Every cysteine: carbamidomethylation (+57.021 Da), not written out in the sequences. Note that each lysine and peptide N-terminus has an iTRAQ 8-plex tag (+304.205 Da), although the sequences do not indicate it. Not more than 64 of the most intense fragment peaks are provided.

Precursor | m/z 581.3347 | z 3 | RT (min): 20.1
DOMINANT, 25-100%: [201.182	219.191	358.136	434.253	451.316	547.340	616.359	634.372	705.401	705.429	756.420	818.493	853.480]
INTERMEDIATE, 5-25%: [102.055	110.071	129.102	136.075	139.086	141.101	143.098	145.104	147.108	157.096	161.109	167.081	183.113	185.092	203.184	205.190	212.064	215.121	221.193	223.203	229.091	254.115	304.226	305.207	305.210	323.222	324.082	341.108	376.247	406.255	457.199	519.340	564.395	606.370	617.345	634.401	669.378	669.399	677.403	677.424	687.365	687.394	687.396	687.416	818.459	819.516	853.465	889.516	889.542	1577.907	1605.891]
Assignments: 451.316 [y1]; 434.253 [b1]; 705.401 [b4]; 616.359 [b3-H2O]; 634.372 [b3]; 756.420 [y4]; 853.480 [y5]; 547.340 [b2]; 818.493 [b5]; 687.396 [b4-H2O]; 669.399 [y3]; 157.096 [internal PS-CO]; 185.092 [internal PS]; 889.542 [b6]; 167.081 [internal PS-H2O]; 406.255 [a1]; 519.340 [a2]; 606.370 [a3]; 102.055 [imm(E)]
Proposed sequence: EISALAPSSMK (prob. 0.99)
Formula: C62[13C]14H132N18[15N]2O23S; Precursor error: -4.7 ppm; Cleavages seen: 9 of 10; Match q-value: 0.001; Precursor neutral mass: 1740.982 Da

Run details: The sample was obtained from Arachis hypogaea. Experimental condition: run type: fraction series; material: shell; extract: high-pH reversed-phase peptide fraction; itraq channels: mixed treatment conditions. The peptides result from digestion with trypsin. What were the spectra measured on? TripleTOF 5600.